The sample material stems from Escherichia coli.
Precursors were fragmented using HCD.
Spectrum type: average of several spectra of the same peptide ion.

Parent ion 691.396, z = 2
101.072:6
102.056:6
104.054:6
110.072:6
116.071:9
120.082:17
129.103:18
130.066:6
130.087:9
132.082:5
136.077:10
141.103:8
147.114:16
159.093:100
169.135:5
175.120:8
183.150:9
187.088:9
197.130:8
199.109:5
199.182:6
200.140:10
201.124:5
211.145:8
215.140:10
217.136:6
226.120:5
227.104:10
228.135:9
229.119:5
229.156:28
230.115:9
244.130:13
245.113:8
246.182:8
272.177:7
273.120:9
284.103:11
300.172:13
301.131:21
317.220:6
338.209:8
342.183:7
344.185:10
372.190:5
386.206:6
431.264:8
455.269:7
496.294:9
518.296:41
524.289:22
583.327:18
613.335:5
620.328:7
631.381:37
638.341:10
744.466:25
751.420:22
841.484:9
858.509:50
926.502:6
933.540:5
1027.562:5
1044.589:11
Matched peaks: 129.103 y1-H2O, 130.087 y1-NH3, 147.114 y1, 159.093 Imm-W, 197.130 a2, 200.140 int NL-CO, 201.124 int IS, 228.135 int NL, 229.156 y2-NH3, 246.182 y2, 272.177 int LW-CO, 273.120 int SNA, 300.172 int LW, 301.131 int WN, 317.220 y3, 338.209 b3, 372.190 int SNAV, 386.206 int ISNA, 431.264 y4, 496.294 a4, 518.296 y5, 524.289 b4, 620.328 b5-H2O, 631.381 y6, 744.466 y7, 751.420 b6, 841.484 y8-NH3, 858.509 y8, 1027.562 y9-NH3, 1044.589 y9
Best candidate: Q(pyro)ILWNLISNAVK (prob. 0.99)
Modifications: cyclisation to pyroglutamate on Q1 | Matched intensity: 66% | Cleavages seen: 9 of 11 | Source protein: Aerobic respiration control sensor protein ArcB (arcB, P0AEC3) | Protein positions: 401-412 | Species: Escherichia coli